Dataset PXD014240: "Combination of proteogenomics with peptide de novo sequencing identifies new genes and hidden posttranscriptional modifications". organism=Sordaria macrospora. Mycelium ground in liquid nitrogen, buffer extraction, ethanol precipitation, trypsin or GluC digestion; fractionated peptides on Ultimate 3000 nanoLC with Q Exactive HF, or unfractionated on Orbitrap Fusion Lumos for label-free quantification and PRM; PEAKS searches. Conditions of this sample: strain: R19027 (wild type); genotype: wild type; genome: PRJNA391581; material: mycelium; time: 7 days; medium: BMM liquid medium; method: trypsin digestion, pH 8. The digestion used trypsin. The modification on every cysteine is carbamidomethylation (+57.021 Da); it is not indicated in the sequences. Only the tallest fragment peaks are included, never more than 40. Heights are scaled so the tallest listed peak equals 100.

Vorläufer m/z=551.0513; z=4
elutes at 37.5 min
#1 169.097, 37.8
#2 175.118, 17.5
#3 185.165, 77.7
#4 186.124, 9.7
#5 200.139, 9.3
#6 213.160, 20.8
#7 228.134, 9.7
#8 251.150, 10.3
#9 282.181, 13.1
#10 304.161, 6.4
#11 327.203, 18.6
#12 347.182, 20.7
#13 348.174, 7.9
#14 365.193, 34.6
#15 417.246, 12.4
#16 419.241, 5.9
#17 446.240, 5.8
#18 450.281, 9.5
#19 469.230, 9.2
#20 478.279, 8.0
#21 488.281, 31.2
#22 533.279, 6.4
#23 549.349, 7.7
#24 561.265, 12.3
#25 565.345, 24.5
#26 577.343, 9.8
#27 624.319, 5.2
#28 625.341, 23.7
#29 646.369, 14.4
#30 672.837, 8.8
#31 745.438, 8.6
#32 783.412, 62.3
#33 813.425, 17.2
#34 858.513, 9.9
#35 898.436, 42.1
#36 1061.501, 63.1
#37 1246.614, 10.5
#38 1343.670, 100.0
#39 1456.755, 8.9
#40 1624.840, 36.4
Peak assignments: 1343.670 y12, 185.165 a2, 1061.501 y9, 783.412 y7, 898.436 y8, 169.097 internal PA, 1624.840 y15, 365.193 internal NLH, 488.281 y4, 625.341 y5, 213.160 b2, 327.203 b3, 175.118 y1, 282.181 internal PAL, 417.246 y3, 561.265 internal PGKYD, 1246.614 y11, 251.150 internal LH, 858.513 b8, 577.343 b5, 228.134 internal IN, 186.124 internal GK, 200.139 internal IN-CO, 1456.755 y13, 745.438 b7, 478.279 internal INLH, 549.349 a5, 304.161 y2, 419.241 internal LHPA, 446.240 internal PGKY
Candidate: VINLHPALPGKYDGTHAIER, 0.99
Calculated mass: 2200.1753 Da
Intensity explained: 85%
Backbone bonds with an ion: 14 of 19
Protein: Phosphoribosylglycinamide formyltransferase (SMACR_01524, A0A8S8ZE10)
Location: 134-153
Measured neutral mass: 2200.176 Da
Order not fixed by the main ion series: V1-I2, L4-H5, P6-A7, G10-K11, G14-T15